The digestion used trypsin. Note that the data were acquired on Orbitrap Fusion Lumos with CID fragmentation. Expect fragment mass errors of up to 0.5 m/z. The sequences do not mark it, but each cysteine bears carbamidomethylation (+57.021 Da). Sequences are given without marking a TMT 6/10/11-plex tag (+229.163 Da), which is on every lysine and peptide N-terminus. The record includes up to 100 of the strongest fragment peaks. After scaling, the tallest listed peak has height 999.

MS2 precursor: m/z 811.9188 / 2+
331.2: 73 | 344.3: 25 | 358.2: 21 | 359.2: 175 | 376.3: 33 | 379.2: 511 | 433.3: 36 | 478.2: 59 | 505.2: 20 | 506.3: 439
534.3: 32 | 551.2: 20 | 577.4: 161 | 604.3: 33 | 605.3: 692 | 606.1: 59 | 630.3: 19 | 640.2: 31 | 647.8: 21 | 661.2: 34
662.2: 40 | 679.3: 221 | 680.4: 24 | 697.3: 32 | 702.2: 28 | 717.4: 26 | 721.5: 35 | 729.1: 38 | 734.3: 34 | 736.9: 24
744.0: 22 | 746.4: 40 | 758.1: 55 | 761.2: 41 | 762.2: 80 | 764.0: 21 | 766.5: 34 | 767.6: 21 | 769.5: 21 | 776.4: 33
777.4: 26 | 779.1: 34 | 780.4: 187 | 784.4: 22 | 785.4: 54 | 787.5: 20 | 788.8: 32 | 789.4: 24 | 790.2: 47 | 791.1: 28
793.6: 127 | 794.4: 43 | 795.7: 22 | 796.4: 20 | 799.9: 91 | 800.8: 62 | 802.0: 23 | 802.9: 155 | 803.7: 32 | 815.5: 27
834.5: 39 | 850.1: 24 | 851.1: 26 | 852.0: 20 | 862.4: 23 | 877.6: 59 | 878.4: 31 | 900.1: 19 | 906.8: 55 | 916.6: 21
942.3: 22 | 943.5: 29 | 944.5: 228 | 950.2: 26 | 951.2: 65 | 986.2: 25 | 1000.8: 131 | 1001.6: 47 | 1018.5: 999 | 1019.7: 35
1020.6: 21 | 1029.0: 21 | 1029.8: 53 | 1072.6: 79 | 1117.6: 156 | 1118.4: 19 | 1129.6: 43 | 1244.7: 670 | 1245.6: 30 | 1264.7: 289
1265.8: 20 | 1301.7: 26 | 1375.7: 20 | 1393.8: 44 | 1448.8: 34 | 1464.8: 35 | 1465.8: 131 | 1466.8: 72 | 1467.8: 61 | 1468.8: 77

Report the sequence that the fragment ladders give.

Precursor m/z = 811.9188, charge = 2+, neutral mass = 1621.823 Da.

The y series goes from the C-terminus, and its starting value is water plus a proton (19.018):
y? 379.2: +360.2 = an unresolved gap
y? 551.2: +172.0 = tentatively A + T, or D + G, order unknown
y? 679.3: +128.1 = Q
y? 1018.5: +339.2 = an unresolved gap
y? 1117.6: +99.1 = V
y? 1264.7: +147.1 = F
Last y ion to MH+: 358.1 = E with the terminal +229.16

The b ions, taken from the N-terminus, build up from a proton (1.007):
b1 359.2: +358.2 = E with the terminal +229.16
b2 506.3: +147.1 = F
b3 605.3: +99.0 = V
b5 815.5: +210.2 = tentatively L/I + P, order unknown
b6 944.5: +129.0 = E
b7 1072.6: +128.1 = Q
b8 1129.6: +57.0 = G
b9 1244.7: +115.1 = D
b10 1301.7: +57.0 = G
b11 1448.8: +147.1 = F
How far from the last b ion to MH+ minus water? 156.0 = R

These steps get as far as EFV<210.2>EQGDGFR, leaving the gaps open.

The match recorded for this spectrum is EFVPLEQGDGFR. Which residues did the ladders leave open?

210.2 Da is PL, whose residues add up to 210.137.
Whole peptide: calculated 1621.830 Da, measured 1621.823.

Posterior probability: 99%
Fragment matches: y3 = 379.2, y5 = 551.2, y6 = 679.3, y9 = 1018.5, y10 = 1117.6, y11 = 1264.7, b1 = 359.2, b2 = 506.3, b3 = 605.3, b5 = 815.5, b6 = 944.5, b7 = 1072.6, b8 = 1129.6, b9 = 1244.7, b10 = 1301.7, b11 = 1448.8, y5-NH3 = 534.3, a1 = 331.2, a2 = 478.2, a3 = 577.4, a5 = 787.5, a6 = 916.6, precursor-H2O++ = 802.9, b3 M+1 = 606.1, y6 M+1 = 680.4, y9 M+1 = 1019.7, y10 M+1 = 1118.4, b9 M+1 = 1245.6, y11 M+1 = 1265.8